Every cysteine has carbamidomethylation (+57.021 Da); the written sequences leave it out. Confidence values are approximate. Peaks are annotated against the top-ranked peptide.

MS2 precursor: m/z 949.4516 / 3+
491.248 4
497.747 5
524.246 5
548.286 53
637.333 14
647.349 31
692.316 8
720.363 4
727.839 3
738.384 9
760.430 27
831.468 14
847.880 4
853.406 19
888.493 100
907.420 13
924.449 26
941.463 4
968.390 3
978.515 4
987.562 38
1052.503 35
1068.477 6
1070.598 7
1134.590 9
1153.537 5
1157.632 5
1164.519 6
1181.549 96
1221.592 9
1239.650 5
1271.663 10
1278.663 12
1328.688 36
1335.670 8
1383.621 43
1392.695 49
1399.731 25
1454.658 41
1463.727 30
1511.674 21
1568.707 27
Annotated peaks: 548.286 = y5; 647.349 = y6; 760.430 = y7; 831.468 = y8; 888.493 = y9; 987.562 = y10; 1134.590 = y11; 1278.663 = y13; 1335.670 = y14; 1392.695 = y15; 1463.727 = y16; 524.246 = b5; 637.333 = b6; 738.384 = b7; 853.406 = b8; 924.449 = b9; 1052.503 = b10; 1181.549 = b11; 1383.621 = b12; 692.316 = b12^2; 1454.658 = b13; 727.839 = b13^2; 1511.674 = b14; 1568.707 = b15; 1070.598 = y11-64; 1157.632 = y12-64; 1328.688 = y15-64; 1399.731 = y16-64; 1153.537 = y23-17^2; 1221.592 = y24-18^2; 720.363 = b7-18; 1164.519 = b11-17; 847.880 = b17-18^2
Proposed sequence: DAVTHLTDAQEW[Oxidation]AGGGSM[Oxidation]VGALVGSTQR, 90%
Modified residues: oxidation on W12 and oxidation on M18; Explained intensity: 94%; Cleavages seen: 18 of 27; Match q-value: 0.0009; Residues whose order the peaks leave open: D1-H5, G16-S17, G24-R28

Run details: The biological material was derived from Arabidopsis thaliana. The sample: strain: Col-0; time: 2.5 weeks growth; medium: soil, 16 hour photoperiod. Digest: trypsin. Instrument | Q Exactive.